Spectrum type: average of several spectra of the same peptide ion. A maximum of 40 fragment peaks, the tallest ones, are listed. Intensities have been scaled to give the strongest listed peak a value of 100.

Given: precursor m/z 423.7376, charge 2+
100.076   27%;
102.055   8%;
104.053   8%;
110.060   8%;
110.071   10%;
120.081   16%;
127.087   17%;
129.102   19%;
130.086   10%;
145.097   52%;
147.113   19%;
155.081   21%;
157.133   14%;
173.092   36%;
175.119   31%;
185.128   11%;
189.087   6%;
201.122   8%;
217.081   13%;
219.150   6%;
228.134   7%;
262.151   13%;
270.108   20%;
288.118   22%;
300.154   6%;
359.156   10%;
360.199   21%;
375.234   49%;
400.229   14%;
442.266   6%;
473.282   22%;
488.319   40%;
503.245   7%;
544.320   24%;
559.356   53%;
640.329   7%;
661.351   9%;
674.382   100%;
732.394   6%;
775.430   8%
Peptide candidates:
  ATDAILSR (high, 99%)
Chemical formula: C35H63N11O13; Monoisotopic mass: 845.4607 Da; Matched intensity: 65%; Bond coverage: 7 of 7
Annotated peaks: a2 at 145.097, b2-H2O at 155.081, internal-AI-CO at 157.133, b2 at 173.092, y1 at 175.119, internal-AI at 185.128, internal-TD-CO at 189.087, internal-LS at 201.122, internal-TD at 217.081, y2 at 262.151, b3-H2O at 270.108, b3 at 288.118, internal-DAI at 300.154, b4 at 359.156, y3 at 375.234, y4 at 488.319, y5 at 559.356, y6 at 674.382, y7 at 775.430

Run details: Taxon: Escherichia coli. The fragmentation method was HCD.